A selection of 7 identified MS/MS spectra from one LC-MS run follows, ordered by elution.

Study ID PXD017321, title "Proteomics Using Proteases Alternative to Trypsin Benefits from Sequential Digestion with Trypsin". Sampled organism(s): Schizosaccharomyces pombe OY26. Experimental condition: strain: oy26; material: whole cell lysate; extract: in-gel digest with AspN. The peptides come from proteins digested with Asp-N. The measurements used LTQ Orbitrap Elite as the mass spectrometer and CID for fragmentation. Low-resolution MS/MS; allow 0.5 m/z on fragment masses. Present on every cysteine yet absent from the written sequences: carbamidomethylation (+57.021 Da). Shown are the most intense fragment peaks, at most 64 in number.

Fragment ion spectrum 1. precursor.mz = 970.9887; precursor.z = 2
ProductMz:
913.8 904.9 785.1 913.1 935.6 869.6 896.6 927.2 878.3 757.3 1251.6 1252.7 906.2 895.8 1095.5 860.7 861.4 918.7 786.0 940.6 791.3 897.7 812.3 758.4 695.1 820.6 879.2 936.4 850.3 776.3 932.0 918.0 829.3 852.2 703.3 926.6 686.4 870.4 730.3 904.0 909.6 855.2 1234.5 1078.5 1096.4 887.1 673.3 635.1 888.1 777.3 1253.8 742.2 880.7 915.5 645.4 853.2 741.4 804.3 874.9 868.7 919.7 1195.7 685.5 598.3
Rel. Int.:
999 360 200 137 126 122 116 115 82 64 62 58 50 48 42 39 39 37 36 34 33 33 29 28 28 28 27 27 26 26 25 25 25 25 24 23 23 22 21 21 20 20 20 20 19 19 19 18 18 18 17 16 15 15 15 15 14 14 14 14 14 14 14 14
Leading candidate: DQEYHGVQARGQLVRNA (very high)
What each peak is:
y_14++: 785.1
y_8 or y_16++: 913.1
b_15++: 869.6
y_8-NH3: 896.6
y_7: 757.3
y_12-NH3: 1251.6
y_12-NH3 isotope: 1252.7
y_10-NH3: 1095.5
y_8-NH3 isotope: 897.7
b_7-NH3: 812.3
y_7 isotope: 758.4
b_7: 829.3
y_13++: 703.3
b_6: 730.3
y_10-NH3 isotope: 1096.4

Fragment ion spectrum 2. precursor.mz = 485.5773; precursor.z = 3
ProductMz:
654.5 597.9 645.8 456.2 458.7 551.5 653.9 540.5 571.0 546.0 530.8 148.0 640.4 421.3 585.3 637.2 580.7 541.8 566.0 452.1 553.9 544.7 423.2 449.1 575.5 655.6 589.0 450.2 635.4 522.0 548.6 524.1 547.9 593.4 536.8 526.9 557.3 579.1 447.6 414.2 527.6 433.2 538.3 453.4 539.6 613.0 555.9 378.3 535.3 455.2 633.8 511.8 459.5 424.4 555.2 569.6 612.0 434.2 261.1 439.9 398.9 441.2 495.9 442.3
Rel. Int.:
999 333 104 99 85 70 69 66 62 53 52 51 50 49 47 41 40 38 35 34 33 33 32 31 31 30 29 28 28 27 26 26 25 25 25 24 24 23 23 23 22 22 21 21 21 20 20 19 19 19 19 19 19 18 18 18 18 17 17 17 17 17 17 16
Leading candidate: DKKGNPIYYDLE (high)
What each peak is:
b_11++: 654.5
b_10++: 597.9
b_11-NH3++ or b_11-H2O++: 645.8
b_8++: 458.7
y_1: 148.0
b_6: 640.4

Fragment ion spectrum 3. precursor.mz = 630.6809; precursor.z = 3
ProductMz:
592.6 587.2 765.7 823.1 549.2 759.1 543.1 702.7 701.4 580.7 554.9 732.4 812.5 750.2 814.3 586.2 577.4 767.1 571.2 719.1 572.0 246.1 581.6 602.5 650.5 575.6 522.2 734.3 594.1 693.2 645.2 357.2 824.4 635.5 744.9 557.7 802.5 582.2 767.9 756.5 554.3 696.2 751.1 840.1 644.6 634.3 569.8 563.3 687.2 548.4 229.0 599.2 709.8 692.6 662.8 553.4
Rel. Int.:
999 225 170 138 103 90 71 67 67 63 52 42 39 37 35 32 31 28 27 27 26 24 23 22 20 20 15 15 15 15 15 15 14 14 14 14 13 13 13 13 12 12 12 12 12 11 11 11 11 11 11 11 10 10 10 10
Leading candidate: DPSLRKMGTGNVFIKNL (high)
What each peak is:
y_16+++: 592.6
b_16+++: 587.2
b_15++: 823.1
b_15+++: 549.2
b_14++: 759.1
y_2: 246.1

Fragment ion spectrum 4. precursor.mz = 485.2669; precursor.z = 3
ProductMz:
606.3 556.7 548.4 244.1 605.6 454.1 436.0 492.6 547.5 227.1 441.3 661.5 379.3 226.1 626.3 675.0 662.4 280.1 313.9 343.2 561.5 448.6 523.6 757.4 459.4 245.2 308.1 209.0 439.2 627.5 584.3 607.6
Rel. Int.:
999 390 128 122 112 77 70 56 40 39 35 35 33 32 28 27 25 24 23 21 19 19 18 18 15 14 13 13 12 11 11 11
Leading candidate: DQVQLLMFGKKF (very high)
What each peak is:
y_10++: 606.3
y_9++: 556.7
b_2: 244.1
y_7++: 436.0
y_8++: 492.6
b_2-NH3: 227.1
y_6++: 379.3
b_2-H2O: 226.1
y_5: 626.3
y_5++: 313.9
b_3: 343.2
y_6: 757.4
y_5 isotope: 627.5

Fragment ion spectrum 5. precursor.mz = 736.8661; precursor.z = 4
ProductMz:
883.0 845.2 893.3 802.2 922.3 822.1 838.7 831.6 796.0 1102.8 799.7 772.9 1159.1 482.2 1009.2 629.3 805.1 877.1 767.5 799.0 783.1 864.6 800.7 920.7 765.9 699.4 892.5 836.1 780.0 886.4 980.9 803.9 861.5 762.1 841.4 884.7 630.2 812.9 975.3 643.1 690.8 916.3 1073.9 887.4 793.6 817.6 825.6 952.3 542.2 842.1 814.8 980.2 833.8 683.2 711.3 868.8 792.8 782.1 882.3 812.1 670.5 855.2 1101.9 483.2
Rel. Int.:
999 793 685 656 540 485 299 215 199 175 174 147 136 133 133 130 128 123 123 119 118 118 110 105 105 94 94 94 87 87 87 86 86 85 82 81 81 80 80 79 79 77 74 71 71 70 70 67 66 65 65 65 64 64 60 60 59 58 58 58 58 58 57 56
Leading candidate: DAIIEGTTKCAGCGNLAKVWGLFGRSY (very high)
What each peak is:
y_23+++: 845.2
y_16++: 893.3
y_22+++: 802.2
b_23+++: 822.1
b_16++: 831.6
b_22+++: 772.9
y_4: 482.2
y_5: 629.3
y_15++: 864.6
b_15-H2O++: 765.9
b_19++: 980.9
b_5: 542.2
b_21++: 1101.9
y_4 isotope: 483.2

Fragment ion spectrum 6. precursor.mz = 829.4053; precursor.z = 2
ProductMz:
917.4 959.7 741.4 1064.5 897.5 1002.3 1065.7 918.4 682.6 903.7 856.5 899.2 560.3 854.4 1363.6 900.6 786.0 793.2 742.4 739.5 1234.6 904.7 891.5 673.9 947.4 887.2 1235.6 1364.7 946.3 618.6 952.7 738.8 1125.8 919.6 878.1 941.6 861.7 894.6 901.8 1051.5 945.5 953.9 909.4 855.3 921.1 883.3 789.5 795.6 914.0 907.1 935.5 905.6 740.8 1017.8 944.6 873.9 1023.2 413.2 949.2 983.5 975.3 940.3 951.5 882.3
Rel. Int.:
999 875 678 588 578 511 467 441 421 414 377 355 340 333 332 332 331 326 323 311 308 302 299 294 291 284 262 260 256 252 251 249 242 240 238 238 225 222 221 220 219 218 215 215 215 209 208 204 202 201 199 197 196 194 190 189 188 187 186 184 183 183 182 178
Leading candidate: DAKNPDYIFGLELY (very high)
What each peak is:
b_8: 917.4
y_6: 741.4
b_9: 1064.5
b_8 isotope: 918.4
y_7: 854.4
b_12: 1363.6
y_6 isotope: 742.4
b_11: 1234.6
b_11 isotope: 1235.6
b_12 isotope: 1364.7
y_7 isotope: 855.3

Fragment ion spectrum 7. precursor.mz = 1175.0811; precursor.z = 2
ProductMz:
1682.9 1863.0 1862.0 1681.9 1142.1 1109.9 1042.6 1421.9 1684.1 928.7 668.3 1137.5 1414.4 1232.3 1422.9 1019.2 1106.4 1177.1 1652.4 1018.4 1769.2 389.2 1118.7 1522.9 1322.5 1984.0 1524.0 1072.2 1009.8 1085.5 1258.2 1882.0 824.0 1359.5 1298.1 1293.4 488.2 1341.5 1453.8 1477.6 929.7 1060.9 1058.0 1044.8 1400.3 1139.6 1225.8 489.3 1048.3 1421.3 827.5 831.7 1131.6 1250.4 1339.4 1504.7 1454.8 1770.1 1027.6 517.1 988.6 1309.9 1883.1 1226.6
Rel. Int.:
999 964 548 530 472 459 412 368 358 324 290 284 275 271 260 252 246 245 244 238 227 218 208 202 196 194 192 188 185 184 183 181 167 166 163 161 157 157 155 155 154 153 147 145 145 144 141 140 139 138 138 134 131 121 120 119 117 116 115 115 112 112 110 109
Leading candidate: DLCVPIETPVSEIDISLTAYN (very high)
What each peak is:
y_17: 1862.0
b_15: 1681.9
y_13: 1421.9
b_8: 928.7
y_6: 668.3
y_13 isotope: 1422.9
b_16: 1769.2
b_3: 389.2
y_14: 1522.9
y_14 isotope: 1524.0
y_9: 1009.8
b_17: 1882.0
b_4: 488.2
b_13: 1453.8
b_8 isotope: 929.7
y_11: 1225.8
b_7: 827.5
y_14-H2O: 1504.7
b_13 isotope: 1454.8
b_16 isotope: 1770.1
b_17 isotope: 1883.1